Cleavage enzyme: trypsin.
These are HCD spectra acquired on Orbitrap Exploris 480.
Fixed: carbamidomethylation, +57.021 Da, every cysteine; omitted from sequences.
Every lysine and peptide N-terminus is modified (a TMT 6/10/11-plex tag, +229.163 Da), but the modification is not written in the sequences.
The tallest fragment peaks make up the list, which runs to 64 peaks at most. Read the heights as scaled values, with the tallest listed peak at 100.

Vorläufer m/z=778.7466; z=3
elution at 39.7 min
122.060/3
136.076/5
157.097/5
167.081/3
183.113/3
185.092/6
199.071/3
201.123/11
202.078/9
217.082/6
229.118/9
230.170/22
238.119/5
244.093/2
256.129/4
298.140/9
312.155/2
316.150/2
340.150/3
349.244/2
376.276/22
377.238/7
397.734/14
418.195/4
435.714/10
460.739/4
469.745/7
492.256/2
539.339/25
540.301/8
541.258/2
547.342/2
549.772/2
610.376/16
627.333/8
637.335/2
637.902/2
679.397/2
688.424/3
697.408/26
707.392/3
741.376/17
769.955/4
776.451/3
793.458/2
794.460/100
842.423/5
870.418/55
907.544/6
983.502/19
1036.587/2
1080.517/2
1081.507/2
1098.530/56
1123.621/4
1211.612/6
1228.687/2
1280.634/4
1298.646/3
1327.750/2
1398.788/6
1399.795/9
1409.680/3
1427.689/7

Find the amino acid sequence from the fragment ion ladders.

The 3+ precursor at m/z 778.7466 corresponds to a neutral mass of 2333.218 Da.

Series: y; read from: C-terminus; start: water plus a proton (19.018):
y1 376.276: +357.258 = K(+229.16)
y2 539.339: +163.063 = Y
y3 610.376: +71.037 = A
y4 697.408: +87.032 = S
y5 794.460: +97.052 = P
y6 907.544: +113.084 = L/I
y7 1036.587: +129.043 = E
y8 1123.621: +87.034 = S
What is left from the last y ion to MH+: 1210.60 = an unresolved gap

Reading from the N-terminal end, the b series starts at a proton (1.007):
b1 377.238: +376.231 = F with the terminal +229.16
b2 540.301: +163.063 = Y
b3 627.333: +87.032 = S
b4 741.376: +114.043 = N
b5 870.418: +129.042 = E
b6 983.502: +113.084 = L/I
b7 1098.530: +115.028 = D
b8 1211.612: +113.082 = L/I
b9 1298.646: +87.034 = S
b10 1427.689: +129.043 = E

Record: peptide FYSNEIDISELPSAYK, matched; mass 2333.220 Da, calculated. Caveat: nothing in these steps tells L from I.

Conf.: 99%
Labelled peaks: 376.276 y1, 539.339 y2, 610.376 y3, 697.408 y4, 794.460 y5, 397.734 y5^2+, 907.544 y6, 1036.587 y7, 1123.621 y8, 377.238 b1, 540.301 b2, 627.333 b3, 741.376 b4, 870.418 b5, 983.502 b6, 1098.530 b7, 1211.612 b8, 1298.646 b9, 1427.689 b10, 679.397 y4-H2O, 776.451 y5-H2O, 1080.517 b7-H2O, 1081.507 b7-NH3, 1280.634 b9-H2O, 1409.680 b10-H2O, 349.244 a1, 842.423 a5, 157.097 int(PS-CO), 167.081 int(PS-H2O), 183.113 int(IS-H2O), 185.092 int(PS), 199.071 int(SE-H2O), 201.123 int(IS), 217.082 int(SE), 229.118 int(ID), 238.119 int(PSA-H2O), 244.093 int(NE), 256.129 int(PSA), 298.140 int(DIS-H2O), 316.150 int(DIS), 136.076 Y immonium, 230.170 whole tag